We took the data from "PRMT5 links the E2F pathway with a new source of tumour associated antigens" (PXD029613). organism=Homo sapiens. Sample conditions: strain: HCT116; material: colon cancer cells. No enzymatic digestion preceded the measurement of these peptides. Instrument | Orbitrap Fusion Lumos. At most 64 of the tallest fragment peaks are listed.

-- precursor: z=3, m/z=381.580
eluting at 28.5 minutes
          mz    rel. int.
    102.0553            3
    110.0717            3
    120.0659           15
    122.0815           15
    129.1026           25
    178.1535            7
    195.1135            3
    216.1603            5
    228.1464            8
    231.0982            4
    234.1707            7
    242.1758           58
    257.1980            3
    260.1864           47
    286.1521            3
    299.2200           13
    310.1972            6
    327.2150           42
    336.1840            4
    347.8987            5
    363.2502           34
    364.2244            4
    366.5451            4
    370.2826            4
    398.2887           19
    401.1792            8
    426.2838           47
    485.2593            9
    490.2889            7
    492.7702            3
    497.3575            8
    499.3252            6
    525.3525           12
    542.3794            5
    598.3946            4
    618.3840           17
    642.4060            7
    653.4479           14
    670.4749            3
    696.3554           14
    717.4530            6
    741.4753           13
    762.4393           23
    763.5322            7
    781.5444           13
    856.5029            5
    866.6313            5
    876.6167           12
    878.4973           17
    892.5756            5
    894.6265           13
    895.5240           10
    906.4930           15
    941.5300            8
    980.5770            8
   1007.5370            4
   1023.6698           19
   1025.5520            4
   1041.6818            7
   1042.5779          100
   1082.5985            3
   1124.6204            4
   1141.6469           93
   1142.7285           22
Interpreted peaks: 120.07 y1 +T, 490.29 y4 +KIE, 618.38 y5 +K, 717.45 y6 +V, 228.15 b2 +RA, 327.22 b3 +V, 426.28 b4 +V, 525.35 b5 +V, 653.45 b6 +K, 781.54 b7 +K, 894.63 b8 +I, 1023.67 b9 +E, 102.06 y1-H2O, 231.10 y2-H2O, 763.53 b7-H2O, 876.62 b8-H2O, 299.22 a3, 398.29 a4, 497.36 a5, 866.63 a8, 1142.73 parent, 370.28 int KKI, 499.33 int KKIE
First choice: RAVVVKKIET
Posterior probability: 0.99
Monoisotopic mass: 1141.7183 Da
Bond coverage: 8 of 9
Protein match: Keratin, type II cytoskeletal 8 (KRT8, P05787)
Protein positions: 459-468
Residues whose order the peaks leave open: R1-A2